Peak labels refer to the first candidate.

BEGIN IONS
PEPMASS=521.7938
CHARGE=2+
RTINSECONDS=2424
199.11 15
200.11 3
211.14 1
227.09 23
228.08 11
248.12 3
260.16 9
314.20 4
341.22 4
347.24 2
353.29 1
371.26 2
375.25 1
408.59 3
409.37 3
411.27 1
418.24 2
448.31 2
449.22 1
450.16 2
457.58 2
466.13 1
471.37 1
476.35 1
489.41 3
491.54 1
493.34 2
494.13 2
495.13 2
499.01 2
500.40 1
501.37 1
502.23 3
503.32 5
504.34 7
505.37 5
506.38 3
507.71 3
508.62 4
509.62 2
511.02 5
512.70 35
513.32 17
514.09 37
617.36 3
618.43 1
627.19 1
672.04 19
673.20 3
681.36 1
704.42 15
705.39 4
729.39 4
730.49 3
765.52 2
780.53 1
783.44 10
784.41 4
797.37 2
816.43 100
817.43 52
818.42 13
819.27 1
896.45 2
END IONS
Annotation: 816.43: y8, 817.43: y8+i, 512.70: precursor-H2O²⁺, 227.09: b2, 199.11: a2, 783.44: b8, 260.16: y2, 729.39: y7, 784.41: b8+i, 314.20: b3, 896.45: b9, 371.26: b4
What it could be:
1) IISGPEADIK (prob. 0.99)
Bond coverage: 5 of 9 | Source protein: Large ribosomal subunit protein uL2 (rplB, Q8E7T5) | Position in protein: 116-125 | Taxon: Streptococcus agalactiae

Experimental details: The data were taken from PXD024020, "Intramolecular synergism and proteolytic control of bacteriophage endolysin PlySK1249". Organisms in this study: Streptococcus agalactiae FSL S3-026 and Streptococcus dysgalactiae subsp. equisimilis SK1249. Digested with trypsin. Low-resolution MS/MS; allow 0.5 m/z on fragment masses.